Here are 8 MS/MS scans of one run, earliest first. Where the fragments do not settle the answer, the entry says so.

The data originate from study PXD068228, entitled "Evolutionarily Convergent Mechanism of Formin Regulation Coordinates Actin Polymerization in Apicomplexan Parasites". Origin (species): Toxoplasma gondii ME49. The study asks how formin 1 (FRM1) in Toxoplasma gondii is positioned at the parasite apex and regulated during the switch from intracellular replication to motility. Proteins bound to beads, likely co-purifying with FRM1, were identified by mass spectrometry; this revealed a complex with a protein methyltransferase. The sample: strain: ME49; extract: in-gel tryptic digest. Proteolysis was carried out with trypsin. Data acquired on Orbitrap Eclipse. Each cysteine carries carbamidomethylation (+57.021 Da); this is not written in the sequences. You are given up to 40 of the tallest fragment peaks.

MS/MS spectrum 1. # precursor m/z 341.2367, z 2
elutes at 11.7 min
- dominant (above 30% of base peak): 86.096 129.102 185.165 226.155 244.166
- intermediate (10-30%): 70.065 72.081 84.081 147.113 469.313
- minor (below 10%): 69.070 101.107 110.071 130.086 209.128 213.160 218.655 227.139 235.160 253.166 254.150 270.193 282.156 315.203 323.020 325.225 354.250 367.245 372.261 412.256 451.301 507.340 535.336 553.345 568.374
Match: no reliable match

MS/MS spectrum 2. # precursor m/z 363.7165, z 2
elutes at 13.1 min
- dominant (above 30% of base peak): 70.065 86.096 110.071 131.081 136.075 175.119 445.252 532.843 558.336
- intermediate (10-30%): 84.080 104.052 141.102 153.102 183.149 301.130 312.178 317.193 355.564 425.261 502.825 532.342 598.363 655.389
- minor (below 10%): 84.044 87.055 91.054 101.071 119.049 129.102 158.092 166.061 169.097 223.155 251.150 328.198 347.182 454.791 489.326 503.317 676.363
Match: APLQAAR
P(correct): 90%
Lower-ranked matches: none close
Labelled peaks: 70.065 imm(P), 84.044 imm(Q-NH3), 86.096 imm(L/I), 101.071 imm(Q), 141.102 a2, 158.092 y1-NH3, 169.097 b2, 175.119 y1, 317.193 y3, 328.198 y6 2+, 445.252 y4, 558.336 y5, 655.389 y6

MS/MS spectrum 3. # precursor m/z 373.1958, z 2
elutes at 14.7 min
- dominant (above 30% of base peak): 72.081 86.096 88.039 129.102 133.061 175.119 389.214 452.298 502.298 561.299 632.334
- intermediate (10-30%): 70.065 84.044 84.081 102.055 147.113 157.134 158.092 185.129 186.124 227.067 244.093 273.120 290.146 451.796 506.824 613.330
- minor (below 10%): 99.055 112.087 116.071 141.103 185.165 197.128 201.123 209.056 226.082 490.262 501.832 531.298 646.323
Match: unknown

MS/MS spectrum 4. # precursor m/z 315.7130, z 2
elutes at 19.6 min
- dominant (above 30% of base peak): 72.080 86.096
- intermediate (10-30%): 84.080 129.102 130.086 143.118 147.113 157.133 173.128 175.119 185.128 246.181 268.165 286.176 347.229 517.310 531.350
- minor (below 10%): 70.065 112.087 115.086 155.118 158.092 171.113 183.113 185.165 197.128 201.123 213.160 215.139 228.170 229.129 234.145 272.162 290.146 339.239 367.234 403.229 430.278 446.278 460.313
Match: not identified

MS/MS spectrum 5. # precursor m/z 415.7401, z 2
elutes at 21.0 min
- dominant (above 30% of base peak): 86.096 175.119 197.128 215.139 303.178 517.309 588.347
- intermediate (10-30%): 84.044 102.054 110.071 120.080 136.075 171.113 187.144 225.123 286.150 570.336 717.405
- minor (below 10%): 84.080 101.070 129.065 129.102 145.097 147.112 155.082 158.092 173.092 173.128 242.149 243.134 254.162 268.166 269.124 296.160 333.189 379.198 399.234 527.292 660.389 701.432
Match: ELADVKR
P(correct): 75%
Lower-ranked matches: none close
Labelled peaks: 84.044 imm(E-H2O), 84.080 imm(K-NH3), 86.096 imm(L/I), 102.054 a1, 158.092 y1-NH3, 175.119 y1, 215.139 a2, 225.123 b2-H2O, 243.134 b2, 296.160 b3-H2O, 517.309 y4, 570.336 y5-H2O, 588.347 y5, 701.432 y6

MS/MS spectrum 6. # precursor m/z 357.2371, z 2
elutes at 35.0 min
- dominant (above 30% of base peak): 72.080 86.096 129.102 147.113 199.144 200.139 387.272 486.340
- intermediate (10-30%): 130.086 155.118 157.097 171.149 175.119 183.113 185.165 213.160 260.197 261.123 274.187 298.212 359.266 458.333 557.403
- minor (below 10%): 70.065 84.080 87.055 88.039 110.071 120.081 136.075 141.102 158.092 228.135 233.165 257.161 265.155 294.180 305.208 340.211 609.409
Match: unidentified

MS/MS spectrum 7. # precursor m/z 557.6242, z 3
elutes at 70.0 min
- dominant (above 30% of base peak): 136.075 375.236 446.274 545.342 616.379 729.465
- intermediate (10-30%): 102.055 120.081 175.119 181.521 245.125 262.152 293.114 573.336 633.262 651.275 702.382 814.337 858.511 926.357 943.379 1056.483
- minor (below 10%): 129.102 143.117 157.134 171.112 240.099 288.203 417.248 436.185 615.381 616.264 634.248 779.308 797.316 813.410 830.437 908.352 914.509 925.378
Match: TPHIGDTFSSPRSLR
P(correct): 30%
Lower-ranked matches: none close
Labelled peaks: 120.081 imm(F), 171.112 a2, 175.119 y1, 288.203 y2, 375.236 y3

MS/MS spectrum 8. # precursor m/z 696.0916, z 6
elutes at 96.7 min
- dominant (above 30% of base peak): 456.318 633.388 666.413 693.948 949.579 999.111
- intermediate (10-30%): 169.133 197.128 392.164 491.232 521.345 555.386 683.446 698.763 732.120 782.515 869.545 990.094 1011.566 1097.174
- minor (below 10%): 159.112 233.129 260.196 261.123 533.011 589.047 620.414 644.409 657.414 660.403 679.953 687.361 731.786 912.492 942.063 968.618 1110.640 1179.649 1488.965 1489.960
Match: no peptide assigned